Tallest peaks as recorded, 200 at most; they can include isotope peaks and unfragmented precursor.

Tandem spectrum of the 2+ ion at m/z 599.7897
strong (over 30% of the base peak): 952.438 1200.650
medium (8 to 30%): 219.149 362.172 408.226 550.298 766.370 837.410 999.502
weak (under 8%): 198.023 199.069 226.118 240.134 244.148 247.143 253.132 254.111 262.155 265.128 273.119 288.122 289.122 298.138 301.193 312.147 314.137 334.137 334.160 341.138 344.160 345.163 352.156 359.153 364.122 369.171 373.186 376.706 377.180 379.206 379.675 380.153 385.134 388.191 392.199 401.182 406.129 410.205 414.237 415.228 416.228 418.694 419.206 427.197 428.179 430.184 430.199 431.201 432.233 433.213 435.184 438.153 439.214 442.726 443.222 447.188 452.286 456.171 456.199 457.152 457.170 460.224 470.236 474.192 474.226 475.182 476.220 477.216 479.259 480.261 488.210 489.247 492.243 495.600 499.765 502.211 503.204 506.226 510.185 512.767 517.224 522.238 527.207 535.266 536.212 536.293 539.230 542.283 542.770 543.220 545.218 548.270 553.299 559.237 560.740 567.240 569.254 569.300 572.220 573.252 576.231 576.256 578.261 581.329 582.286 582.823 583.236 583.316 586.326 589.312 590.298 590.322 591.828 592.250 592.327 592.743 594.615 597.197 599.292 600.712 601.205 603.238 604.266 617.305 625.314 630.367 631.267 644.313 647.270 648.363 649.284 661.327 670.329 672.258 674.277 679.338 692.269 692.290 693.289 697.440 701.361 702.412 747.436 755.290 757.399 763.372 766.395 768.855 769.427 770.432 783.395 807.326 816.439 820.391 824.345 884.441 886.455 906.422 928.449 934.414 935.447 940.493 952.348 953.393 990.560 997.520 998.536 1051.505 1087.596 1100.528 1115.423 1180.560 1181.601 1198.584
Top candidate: FVDASEAAFNK 99%
Modified residues: none
Bonds covered: 8 of 10
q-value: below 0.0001
Protein's organism: Caulobacter vibrioides
Interpreted peaks: 219.149 [a2] | 247.143 [b2] | 344.160 [b3-H2O] | 359.153 [int. ASEA] | 362.172 [b3] | 408.226 [y3] | 410.205 [y8-H2O++] | 419.206 [y8++] | 433.213 [b4] | 479.259 [y4] | 480.261 [y4 isotope] | 550.298 [y5] | 631.267 [b6-H2O] | 649.284 [b6] | 661.327 [y6-H2O] | 679.338 [y6] | 766.370 [y7] | 820.391 [y8-NH3] | 837.410 [y8] | 934.414 [y9-H2O] | 952.438 [y9] | 1051.505 [y10]
Likely also present: VTGGGAPAEVWR, charge 2, m/z 600.31; its peaks: 443.222 [b6] | 589.312 [y4] | 757.399 [y6] | 999.502 [y10]

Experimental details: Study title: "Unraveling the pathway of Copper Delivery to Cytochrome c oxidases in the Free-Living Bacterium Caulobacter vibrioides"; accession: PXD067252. Organism: Caulobacter vibrioides NA1000. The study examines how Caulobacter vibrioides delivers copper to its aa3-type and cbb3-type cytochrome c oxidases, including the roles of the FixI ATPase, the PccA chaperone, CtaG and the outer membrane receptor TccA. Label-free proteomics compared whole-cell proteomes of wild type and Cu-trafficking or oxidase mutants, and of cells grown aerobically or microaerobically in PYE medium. Experimental condition: strain: NA1000; material: whole cells. The protein sample was treated with trypsin for digestion. Run on timsTOF Pro.